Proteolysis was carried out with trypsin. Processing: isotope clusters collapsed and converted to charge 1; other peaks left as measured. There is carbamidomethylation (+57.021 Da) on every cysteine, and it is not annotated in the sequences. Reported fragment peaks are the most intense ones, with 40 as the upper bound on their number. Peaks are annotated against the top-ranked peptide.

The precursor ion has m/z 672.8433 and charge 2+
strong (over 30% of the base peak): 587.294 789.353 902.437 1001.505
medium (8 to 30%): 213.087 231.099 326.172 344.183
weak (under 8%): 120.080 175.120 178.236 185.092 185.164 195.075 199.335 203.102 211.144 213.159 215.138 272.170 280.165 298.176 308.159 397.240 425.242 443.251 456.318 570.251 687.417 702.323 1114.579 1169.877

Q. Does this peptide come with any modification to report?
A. The answer is no.

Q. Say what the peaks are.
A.
175.12 y1 +R
587.29 y4 +PWE
702.32 y5 +D
789.35 y6 +S
902.44 y7 +L
1001.51 y8 +V
1114.58 y9 +I
231.10 b2 +ET
344.18 b3 +I
443.25 b4 +V
213.09 b2-H2O
326.17 b3-H2O
425.24 b4-H2O
203.10 a2
185.16 int IV-CO
213.16 int IV
215.14 int TI

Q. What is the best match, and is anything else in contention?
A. ETIVLSDPWER (confident)

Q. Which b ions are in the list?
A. b2, b3 and b4.

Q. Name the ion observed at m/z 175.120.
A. The identity of the m/z 175.120 peak is y1: the last residue (R), charge 1+.

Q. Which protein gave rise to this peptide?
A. Uncharacterized protein LOC118264246 (LOC118264246, A0A9R0EGI0, Spodoptera frugiperda), residues 301 to 311 (not unique: other genes encoding it, 2).

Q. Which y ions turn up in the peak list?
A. y1, y4, y5, y6, y7, y8 and y9.